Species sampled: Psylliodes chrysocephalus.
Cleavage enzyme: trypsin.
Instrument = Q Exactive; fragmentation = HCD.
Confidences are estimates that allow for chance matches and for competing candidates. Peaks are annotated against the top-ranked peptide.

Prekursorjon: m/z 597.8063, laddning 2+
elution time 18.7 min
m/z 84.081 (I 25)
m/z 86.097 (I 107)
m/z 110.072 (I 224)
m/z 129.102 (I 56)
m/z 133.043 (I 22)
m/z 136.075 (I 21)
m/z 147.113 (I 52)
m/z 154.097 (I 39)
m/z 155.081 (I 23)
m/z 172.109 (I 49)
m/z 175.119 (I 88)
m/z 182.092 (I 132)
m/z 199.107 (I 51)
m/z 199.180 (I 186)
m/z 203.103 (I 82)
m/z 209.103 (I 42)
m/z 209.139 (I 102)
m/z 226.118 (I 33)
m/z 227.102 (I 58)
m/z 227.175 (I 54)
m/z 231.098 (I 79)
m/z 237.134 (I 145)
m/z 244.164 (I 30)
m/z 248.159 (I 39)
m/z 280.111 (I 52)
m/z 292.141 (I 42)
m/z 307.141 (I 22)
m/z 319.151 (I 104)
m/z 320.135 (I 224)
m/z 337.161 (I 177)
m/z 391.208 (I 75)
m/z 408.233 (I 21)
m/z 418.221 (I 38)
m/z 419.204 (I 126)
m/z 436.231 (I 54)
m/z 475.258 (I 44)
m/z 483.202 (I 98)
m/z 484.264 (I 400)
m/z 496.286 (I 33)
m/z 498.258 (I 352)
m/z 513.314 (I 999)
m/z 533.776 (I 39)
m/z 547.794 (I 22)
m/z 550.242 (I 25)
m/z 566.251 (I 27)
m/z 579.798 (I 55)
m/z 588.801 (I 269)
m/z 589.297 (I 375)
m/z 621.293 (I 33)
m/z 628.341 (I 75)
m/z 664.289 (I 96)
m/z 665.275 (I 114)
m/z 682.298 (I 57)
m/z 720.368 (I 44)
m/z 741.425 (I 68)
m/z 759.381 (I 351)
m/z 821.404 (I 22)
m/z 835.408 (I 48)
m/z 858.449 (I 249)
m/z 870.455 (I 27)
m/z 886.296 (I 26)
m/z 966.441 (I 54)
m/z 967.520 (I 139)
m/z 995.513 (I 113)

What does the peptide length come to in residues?
A total of 10 residues.

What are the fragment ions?
imm(L/I)	86.097
imm(H)	110.072
a2	172.109
y1	175.119
b2-H2O	182.092
internal-AH	209.103
internal-HV-CO	209.139
internal-PQ	226.118
internal-HV	237.134
b3-H2O	319.151
b3-NH3	320.135
b3	337.161
a4	408.233
b4-H2O	418.221
b4-NH3	419.204
b4	436.231
internal-HVMD	483.202
y4-NH3	496.286
y8^2	498.258
y4	513.314
y9^2	533.776
b5-NH3	550.242
precursor-H2O^2	588.801
precursor-NH3^2	589.297
y5	628.341
b6-H2O	664.289
b6-NH3	665.275
b6	682.298
y6	759.381
y7	858.449
y8	995.513

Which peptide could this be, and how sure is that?
QAHVMDPQLR
Confidence in the match: confident
Runners-up: none